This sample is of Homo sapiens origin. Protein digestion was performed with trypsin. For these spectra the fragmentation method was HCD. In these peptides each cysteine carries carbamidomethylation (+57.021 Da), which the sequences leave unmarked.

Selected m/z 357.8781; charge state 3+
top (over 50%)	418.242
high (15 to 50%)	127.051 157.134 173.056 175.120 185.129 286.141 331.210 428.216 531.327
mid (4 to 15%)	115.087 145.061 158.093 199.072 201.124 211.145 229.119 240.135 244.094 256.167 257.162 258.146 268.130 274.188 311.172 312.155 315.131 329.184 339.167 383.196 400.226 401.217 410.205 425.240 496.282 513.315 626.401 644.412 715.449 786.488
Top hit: GDLAALLSGVR
How sure: confident, 99%
Mods: none; Calculated mass: 1070.6084 Da; Protein: Tyrosine 3-monooxygenase (TH, P07101); Location: 170-180; Order not fixed by the main ion series: G1-D2
Labelled peaks: a2 at 145.061, internal LA-28 at 157.134, y1-17 at 158.093, b2 at 173.056, y1 at 175.120, internal LA at 185.129, internal LS at 201.124, internal DL at 229.119, internal LAA at 256.167, y2-17 at 257.162, a3 at 258.146, b3-18 at 268.130, y2 at 274.188, b3 at 286.141, y3 at 331.210, b4-18 at 339.167, y4-17 at 401.217, b5-18 at 410.205, y4 at 418.242, b5 at 428.216, y5-18 at 513.315, y5 at 531.327, y6-18 at 626.401, y6 at 644.412, y7 at 715.449, y8 at 786.488